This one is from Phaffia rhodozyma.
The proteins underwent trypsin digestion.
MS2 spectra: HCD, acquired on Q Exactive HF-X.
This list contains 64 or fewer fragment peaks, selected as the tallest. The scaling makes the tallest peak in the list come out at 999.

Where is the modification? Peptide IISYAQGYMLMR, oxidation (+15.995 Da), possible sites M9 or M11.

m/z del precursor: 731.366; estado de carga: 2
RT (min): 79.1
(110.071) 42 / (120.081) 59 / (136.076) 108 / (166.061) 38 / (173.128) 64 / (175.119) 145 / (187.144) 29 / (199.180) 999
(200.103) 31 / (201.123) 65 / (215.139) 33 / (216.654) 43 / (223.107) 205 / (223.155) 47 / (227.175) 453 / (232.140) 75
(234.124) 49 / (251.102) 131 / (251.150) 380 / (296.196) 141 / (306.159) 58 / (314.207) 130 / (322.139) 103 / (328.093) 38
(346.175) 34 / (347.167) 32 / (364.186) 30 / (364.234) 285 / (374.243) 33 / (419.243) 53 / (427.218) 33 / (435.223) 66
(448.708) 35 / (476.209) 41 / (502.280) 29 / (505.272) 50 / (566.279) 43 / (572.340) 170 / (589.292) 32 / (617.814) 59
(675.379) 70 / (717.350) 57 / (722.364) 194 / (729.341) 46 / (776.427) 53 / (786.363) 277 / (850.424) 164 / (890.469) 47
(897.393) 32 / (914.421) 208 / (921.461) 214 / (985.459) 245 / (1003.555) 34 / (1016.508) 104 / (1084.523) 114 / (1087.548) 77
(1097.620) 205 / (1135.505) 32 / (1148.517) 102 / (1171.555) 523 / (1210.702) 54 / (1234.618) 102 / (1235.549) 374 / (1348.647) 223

M9, not M11, is consistent with y2 at 306.159 and y3 at 419.243. Position of the modification: M9. Written out: IISYAQGYM(ox)LMR.

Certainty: secure, 99%
Interpreted peaks: 136.076: imm Y | 173.128: int. IS-CO | 175.119: y1 | 199.180: a2 | 200.103: int. AQ | 201.123: int. IS | 223.107: int. SY-CO | 227.175: b2 | 251.102: int. SY | 296.196: b3-H2O | 306.159: y2 | 314.207: b3 | 322.139: int. SYA | 346.175: int. ISY-H2O | 364.186: int. ISY | 419.243: y3 | 435.223: int. ISYA | 502.280: y4-CH4SO | 566.279: y4 | 722.364: precursor-H2O++ | 729.341: y5 | 786.363: y6 | 850.424: y7-CH4SO | 897.393: y7-NH3 | 914.421: y7 | 921.461: y8-CH4SO | 985.459: y8 | 1084.523: y9-CH4SO | 1148.517: y9 | 1171.555: y10-CH4SO | 1235.549: y10 | 1348.647: y11